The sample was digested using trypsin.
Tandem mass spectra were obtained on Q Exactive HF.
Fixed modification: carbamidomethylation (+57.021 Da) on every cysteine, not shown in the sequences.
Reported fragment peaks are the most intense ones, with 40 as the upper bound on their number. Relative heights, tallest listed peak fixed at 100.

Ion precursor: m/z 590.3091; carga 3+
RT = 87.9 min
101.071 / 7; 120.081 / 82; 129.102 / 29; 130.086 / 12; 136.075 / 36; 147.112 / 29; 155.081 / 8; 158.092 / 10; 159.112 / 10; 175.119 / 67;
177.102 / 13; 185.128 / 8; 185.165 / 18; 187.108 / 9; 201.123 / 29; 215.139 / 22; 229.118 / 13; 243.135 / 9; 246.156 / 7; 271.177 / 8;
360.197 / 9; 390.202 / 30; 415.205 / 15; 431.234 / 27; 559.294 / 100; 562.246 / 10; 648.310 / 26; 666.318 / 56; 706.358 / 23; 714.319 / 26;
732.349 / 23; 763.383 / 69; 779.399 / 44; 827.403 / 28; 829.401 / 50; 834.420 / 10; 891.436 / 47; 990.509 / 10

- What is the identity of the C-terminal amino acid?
  R, that is, arginine.

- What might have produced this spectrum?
  #1 EHTLNALVGAGFGAAGQR 0.99

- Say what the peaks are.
  101.071 [imm Q], 120.081 [imm F], 158.092 [y1-NH3], 175.119 [y1], 185.128 [int(AL)], 215.139 [int(TL)], 360.197 [y3], 390.202 [b7 2+], 431.234 [y4], 559.294 [y6], 648.310 [b6-H2O], 666.318 [b6], 706.358 [y7], 763.383 [y8], 779.399 [b7], 834.420 [y9], 891.436 [y10], 990.509 [y11]

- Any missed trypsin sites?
  There are none.

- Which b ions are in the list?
  b6 and b7.